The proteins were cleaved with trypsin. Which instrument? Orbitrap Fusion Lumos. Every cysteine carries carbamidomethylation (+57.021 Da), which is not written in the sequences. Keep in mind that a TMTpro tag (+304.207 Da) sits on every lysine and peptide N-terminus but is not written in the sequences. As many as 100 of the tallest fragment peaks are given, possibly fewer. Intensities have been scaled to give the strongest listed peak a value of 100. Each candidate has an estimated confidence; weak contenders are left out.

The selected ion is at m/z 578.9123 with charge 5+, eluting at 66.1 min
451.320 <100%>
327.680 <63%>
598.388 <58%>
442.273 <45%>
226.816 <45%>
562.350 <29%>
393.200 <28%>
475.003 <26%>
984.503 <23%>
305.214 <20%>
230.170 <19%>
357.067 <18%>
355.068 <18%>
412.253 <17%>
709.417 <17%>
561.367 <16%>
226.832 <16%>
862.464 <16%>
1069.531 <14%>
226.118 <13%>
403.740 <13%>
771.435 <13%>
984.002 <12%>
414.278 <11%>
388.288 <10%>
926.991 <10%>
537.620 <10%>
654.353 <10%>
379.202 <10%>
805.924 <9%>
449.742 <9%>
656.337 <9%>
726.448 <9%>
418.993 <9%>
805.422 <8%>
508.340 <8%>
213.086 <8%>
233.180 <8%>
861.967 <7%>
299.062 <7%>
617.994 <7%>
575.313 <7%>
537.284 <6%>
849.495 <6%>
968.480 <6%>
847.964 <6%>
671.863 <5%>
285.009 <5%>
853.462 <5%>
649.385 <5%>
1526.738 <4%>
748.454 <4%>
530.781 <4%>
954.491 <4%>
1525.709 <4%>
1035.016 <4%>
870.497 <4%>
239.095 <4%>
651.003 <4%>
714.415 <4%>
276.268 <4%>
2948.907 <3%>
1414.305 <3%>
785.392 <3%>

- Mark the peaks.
  451.320 y1; 598.388 y2; 726.448 y3; 412.253 y4++; 853.462 y12++; 442.273 b1; 654.353 b3; 327.680 b3++; 785.392 b4; 393.200 b4++; 449.742 b5++; 805.422 b12++; 537.284 b12+++; 861.967 b13++; 617.994 b14+++; 984.002 b15++; 656.337 b15+++; 709.417 y3-NH3; 403.740 y4-NH3++; 414.278 a1; 575.313 precursor-H2O^5; 213.086 internal PD; 226.118 internal PQ; 305.214 tag ion; 537.620 b12+++ iso1; 805.924 b12++ iso1; 984.503 b15++ iso1

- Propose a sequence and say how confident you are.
  HPDMLTSVRPNGLEDTPQFK
Chance of being right: 0.99
Other contenders: none in contention

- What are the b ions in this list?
  b1, b3, b4, b5, b12, b13, b14 and b15.

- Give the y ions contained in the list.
  y1, y2, y3, y4 and y12.